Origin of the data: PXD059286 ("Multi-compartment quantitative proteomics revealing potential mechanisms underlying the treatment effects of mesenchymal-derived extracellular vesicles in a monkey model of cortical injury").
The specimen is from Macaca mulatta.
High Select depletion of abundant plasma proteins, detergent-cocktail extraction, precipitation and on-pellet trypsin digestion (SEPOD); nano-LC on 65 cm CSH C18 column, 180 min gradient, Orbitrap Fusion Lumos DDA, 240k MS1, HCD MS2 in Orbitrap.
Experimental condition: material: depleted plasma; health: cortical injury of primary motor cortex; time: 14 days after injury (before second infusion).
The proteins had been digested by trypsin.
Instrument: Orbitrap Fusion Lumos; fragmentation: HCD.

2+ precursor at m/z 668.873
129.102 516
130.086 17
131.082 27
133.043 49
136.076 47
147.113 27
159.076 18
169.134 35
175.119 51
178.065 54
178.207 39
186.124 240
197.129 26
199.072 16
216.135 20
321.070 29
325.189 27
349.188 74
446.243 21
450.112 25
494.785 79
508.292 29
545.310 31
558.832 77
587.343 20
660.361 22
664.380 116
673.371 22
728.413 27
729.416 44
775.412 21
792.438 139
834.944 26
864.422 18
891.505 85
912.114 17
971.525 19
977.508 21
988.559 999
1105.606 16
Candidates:
#1 YGKPVQGVAYVR: 0.99
Modified residues: none
Calculated monoisotopic mass: 1335.7299 Da
Bonds covered: 8 of 11
Peptide ends: one end was not made by the enzyme
Fragment assignments:
- 175.119: y1
- 508.292: y4
- 664.380: y6
- 792.438: y7
- 891.505: y8
- 988.559: y9
- 494.785: y9 2+
- 558.832: y10 2+
- 587.343: y11 2+
- 349.188: b3
- 446.243: b4
- 545.310: b5
- 673.371: b6
- 775.412: y7-NH3
- 971.525: y9-NH3
- 660.361: precursor-NH3 2+
- 169.134: int(PV-CO)
- 186.124: int(GK)
- 197.129: int(PV)
- 325.189: int(PVQ)
- 136.076: immonium Y